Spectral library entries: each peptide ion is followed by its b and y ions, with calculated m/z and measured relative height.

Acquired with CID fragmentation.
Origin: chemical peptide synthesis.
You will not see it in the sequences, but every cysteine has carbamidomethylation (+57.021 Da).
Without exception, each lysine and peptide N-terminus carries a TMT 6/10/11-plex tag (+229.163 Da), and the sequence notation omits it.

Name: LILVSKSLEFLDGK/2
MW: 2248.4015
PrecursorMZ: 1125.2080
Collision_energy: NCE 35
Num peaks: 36
343.25 3 b_1
376.28 12 y_1
433.30 63 y_2
456.34 17 b_2
548.32 8 y_3
569.42 18 b_3
600.41 2 b_7^2+
656.95 4 b_8^2+
661.41 6 y_4
668.49 12 b_4
721.47 2 b_9^2+
755.52 4 b_5
791.47 14 y_10^2+
795.01 2 b_10^2+
808.48 22 y_5
841.00 5 y_11^2+
851.55 3 b_11^2+
897.54 12 y_12^2+
909.06 27 b_12^2+
937.52 18 y_6
954.08 18 y_13^2+
1050.60 17 y_7
1112.78 3 b_6
1137.64 12 y_8
1199.81 10 b_7
1312.90 8 b_8
1441.94 27 b_9
1494.89 7 y_9
1581.93 24 y_10
1589.01 10 b_10
1680.99 13 y_11
1702.09 12 b_11
1794.08 10 y_12
1817.12 100 b_12
1874.14 4 b_13
1907.16 8 y_13

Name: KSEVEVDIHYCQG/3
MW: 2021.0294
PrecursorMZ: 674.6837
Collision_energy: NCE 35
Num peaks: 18
364.13 3 y_3
402.26 4 b_3^2+
446.68 1 y_7^2+
451.79 3 b_4^2+
516.31 4 b_5^2+
527.19 3 y_4
565.84 3 b_6^2+
587.43 2 b_1
610.27 2 y_10^2+
623.36 100 b_7^2+
664.25 2 y_5
679.90 19 b_8^2+
748.43 32 b_9^2+
777.33 13 y_6
829.96 18 b_10^2+
909.98 4 b_11^2+
1245.71 1 b_7
1358.79 3 b_8

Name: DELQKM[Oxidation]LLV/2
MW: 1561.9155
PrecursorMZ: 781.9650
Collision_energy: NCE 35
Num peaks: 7
345.20 7 b_1
474.24 7 b_2
536.82 21 b_5^2+
610.34 21 b_6^2+
666.88 50 b_7^2+
715.38 14 b_4
723.43 100 b_8^2+

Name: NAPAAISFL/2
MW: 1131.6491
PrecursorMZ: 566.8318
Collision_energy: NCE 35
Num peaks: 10
279.17 16 y_2
366.20 47 y_3
415.25 3 b_2
479.29 8 y_4
550.32 5 y_5
583.34 5 b_4
654.38 13 b_5
718.41 5 y_7
767.46 100 b_6
854.49 26 b_7

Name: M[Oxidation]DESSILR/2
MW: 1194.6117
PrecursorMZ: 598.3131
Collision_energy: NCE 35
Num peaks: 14
175.12 8 y_1
288.20 3 y_2
377.21 6 b_1
401.29 5 y_3
488.32 5 y_4
492.23 35 b_2
575.35 100 y_5
621.28 15 b_3
704.39 68 y_6
708.31 4 b_4
795.34 7 b_5
819.42 20 y_7
908.42 18 b_6
1021.51 23 b_7

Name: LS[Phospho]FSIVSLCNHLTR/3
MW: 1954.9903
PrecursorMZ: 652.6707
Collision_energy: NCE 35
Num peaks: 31
263.66 5 y_4^2+
276.17 21 y_2
320.68 5 y_5^2+
343.25 67 b_1
389.25 23 y_3
400.70 19 y_6^2+
457.24 28 y_7^2+
500.75 60 y_8^2+
510.25 9 b_2
526.31 26 y_4
550.29 75 y_9^2+
606.83 41 y_10^2+
640.35 61 y_5
657.32 6 b_3
723.88 29 y_12^2+
744.35 20 b_4
784.38 35 b_11^2+
800.38 100 y_6
807.38 6 y_13^2+
840.92 36 b_12^2+
857.44 36 b_5
891.45 12 b_13^2+
913.47 32 y_7
956.51 20 b_6
1000.50 74 y_8
1043.54 3 b_7
1099.57 16 y_9
1156.62 2 b_8
1299.68 1 y_11
1316.65 1 b_9
1430.70 2 b_10

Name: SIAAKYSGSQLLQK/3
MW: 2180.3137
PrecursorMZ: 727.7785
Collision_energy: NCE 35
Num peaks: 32
317.20 19 b_1
376.28 51 y_1
429.78 5 y_5^2+
430.29 19 b_2
465.31 32 b_5^2+
473.30 5 y_6^2+
501.32 24 b_3
504.33 54 y_2
546.84 57 b_6^2+
572.36 16 b_4
590.36 46 b_7^2+
617.42 73 y_3
618.87 38 b_8^2+
662.39 46 b_9^2+
730.50 5 y_4
782.96 92 b_11^2+
805.49 30 y_10^2+
839.50 100 b_12^2+
841.01 41 y_11^2+
858.56 14 y_5
876.52 70 y_12^2+
903.53 76 b_13^2+
929.62 8 b_5
933.07 43 y_13^2+
945.59 14 y_6
1002.61 35 y_7
1089.65 30 y_8
1092.68 8 b_6
1236.74 3 b_8
1252.71 16 y_9
1323.77 5 b_9
1564.91 3 b_11

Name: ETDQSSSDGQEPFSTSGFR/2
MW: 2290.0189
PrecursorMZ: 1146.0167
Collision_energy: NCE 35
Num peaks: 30
359.21 4 b_1
460.26 3 b_2
466.24 2 y_4
567.29 3 y_5
575.29 45 b_3
654.32 4 y_6
703.35 7 b_4
790.38 6 b_5
801.39 2 y_7
858.88 2 y_16^2+
877.41 4 b_6
898.44 49 y_8
964.44 4 b_7
1027.48 7 y_9
1079.47 89 b_8
1136.49 6 b_9
1212.56 100 y_11
1264.55 10 b_10
1327.59 5 y_12
1393.59 30 b_11
1414.62 4 y_13
1490.64 2 b_12
1501.66 6 y_14
1588.69 6 y_15
1637.71 5 b_13
1716.75 23 y_16
1724.74 1 b_14
1825.79 1 b_15
1831.77 2 y_17
1932.82 2 y_18

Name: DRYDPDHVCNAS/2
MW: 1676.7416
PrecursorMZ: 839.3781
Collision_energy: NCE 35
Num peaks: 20
345.20 7 b_1
451.16 3 y_4
496.24 3 b_6^2+
501.30 1 b_2
550.23 1 y_5
564.77 8 b_7^2+
614.30 8 b_8^2+
664.36 2 b_3
667.28 13 y_11^2+
687.29 28 y_6
694.32 4 b_9^2+
751.34 20 b_10^2+
779.39 100 b_4
786.86 29 b_11^2+
802.31 2 y_7
899.37 50 y_8
991.47 44 b_6
1128.53 4 b_7
1227.60 5 b_8
1333.56 7 y_11

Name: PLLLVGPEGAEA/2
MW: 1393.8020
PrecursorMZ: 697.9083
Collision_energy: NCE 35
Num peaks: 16
219.10 3 y_2
290.13 2 y_3
347.16 1 y_4
440.31 8 b_2
553.39 58 b_3
573.25 6 y_6
630.27 63 y_7
666.48 22 b_4
729.34 14 y_8
765.54 100 b_5
822.57 10 b_6
842.43 35 y_9
955.51 7 y_10
1048.66 7 b_8
1105.68 3 b_9
1176.72 26 b_10